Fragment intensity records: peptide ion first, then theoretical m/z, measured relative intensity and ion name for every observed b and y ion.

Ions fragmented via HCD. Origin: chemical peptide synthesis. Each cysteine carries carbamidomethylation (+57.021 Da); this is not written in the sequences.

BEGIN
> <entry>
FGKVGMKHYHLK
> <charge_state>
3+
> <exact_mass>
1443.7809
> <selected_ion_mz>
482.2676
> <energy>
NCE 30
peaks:
147.113[1000] = y1
205.097[89] = b2
260.197[225] = y2
333.192[80] = b3
349.193[314] = y5++
374.712[59] = b7++
397.256[141] = y3
432.261[178] = b4
507.271[261] = y8++
556.805[433] = y9++
560.319[269] = y4
593.303[266] = b10++
620.323[93] = b6
620.853[214] = y10++
649.364[660] = y11++
697.378[204] = y5
748.417[77] = b7
825.473[69] = y6
1013.535[133] = y8
END

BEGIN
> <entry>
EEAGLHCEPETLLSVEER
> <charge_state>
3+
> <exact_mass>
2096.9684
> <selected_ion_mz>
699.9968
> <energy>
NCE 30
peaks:
175.119[104] = y1
259.092[58] = b2
304.162[133] = y2
366.698[18] = y6++
433.204[121] = y3
532.273[198] = y4
576.735[53] = b10++
586.812[49] = y10++
619.305[1000] = y5
627.259[127] = b11++
637.294[19] = b6
683.801[21] = b12++
732.389[756] = y6
797.325[53] = b7
799.878[22] = y13++
845.473[199] = y7
884.930[18] = y15++
920.449[94] = y16++
926.367[156] = b8
946.520[179] = y8
1075.563[19] = y9
1152.463[74] = b10
1172.616[70] = y10
1253.510[82] = b11
1366.594[39] = b12
END

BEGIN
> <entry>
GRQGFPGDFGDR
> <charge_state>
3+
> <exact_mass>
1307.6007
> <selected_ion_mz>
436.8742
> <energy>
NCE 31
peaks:
175.119[412] = y1
200.109[19] = b4++
214.130[83] = b2
247.622[36] = y4++
273.643[18] = b5++
290.146[34] = y2
322.169[34] = b6++
342.188[70] = b3
347.167[422] = y3
350.680[9] = b7++
382.172[584] = y7++
399.210[308] = b4
494.236[835] = y4
546.278[1000] = b5
609.263[360] = y5
666.284[859] = y6
700.353[45] = b7
763.337[555] = y7
815.379[136] = b8
END